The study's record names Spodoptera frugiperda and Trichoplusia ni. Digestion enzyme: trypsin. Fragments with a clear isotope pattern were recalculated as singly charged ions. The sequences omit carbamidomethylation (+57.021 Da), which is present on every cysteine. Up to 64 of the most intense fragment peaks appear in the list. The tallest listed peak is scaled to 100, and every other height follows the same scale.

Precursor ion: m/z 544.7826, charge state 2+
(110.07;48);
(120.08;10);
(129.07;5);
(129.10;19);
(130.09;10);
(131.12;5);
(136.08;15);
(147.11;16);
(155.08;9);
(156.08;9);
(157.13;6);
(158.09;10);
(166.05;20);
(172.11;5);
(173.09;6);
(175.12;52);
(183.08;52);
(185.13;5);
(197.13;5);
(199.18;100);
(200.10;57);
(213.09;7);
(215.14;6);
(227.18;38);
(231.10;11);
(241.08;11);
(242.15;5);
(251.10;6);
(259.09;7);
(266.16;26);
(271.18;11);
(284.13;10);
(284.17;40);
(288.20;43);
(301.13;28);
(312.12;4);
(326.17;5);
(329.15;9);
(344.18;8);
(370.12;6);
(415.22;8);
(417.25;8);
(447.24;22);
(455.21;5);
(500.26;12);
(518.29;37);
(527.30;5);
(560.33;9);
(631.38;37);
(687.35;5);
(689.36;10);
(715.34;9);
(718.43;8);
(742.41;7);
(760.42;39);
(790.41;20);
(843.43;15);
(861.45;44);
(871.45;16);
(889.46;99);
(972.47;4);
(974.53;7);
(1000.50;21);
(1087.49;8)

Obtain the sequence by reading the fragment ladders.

Converting the precursor at m/z 544.7826 (2+) to neutral mass gives 1087.551 Da.

y ions read from the C-terminal end; the starting point is water plus a proton (19.018):
y1 175.12: +156.10 = R
y2 288.20: +113.08 = L/I
y3 417.25: +129.05 = E
y4 518.29: +101.04 = T
y5 631.38: +113.09 = L/I
y6 760.42: +129.04 = E
y7 889.46: +129.04 = E
Beyond the last y ion, up to the whole peptide (MH+): 199.10 = perhaps A + Q (order unknown)

Reading from the N-terminal end, the b series starts at a proton (1.007):
b2 200.10: +199.09 = perhaps A + Q (order unknown)
b3 329.15: +129.05 = E

Together the steps give {199.09}EELTELR, with each open stretch written as its mass. Leu and Ile weigh the same, so both are written L.

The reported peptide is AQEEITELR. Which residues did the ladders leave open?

- AQ: calculated 199.096, observed 199.09
Its calculated mass is 1087.551 Da, and the precursor gives 1087.551.

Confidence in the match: 0.99
Fragment assignments:
y1: 175.12
y2: 288.20
y3: 417.25
y4: 518.29
y5: 631.38
y6: 760.42
y7: 889.46
b2: 200.10
b3: 329.15
y1-NH3: 158.09
y2-NH3: 271.18
y6-H2O: 742.41
y7-H2O: 871.45
y8-NH3: 1000.50
y8-H2O 2+: 500.26
b2-NH3: 183.08
b3-NH3: 312.12
a2: 172.11
internal-IT-H2O: 197.13
internal-TE-H2O: 213.09
internal-IT: 215.14
internal-TE: 231.10
internal-EE-H2O: 241.08
internal-EE: 259.09
internal-EIT-H2O: 326.17
internal-EIT: 344.18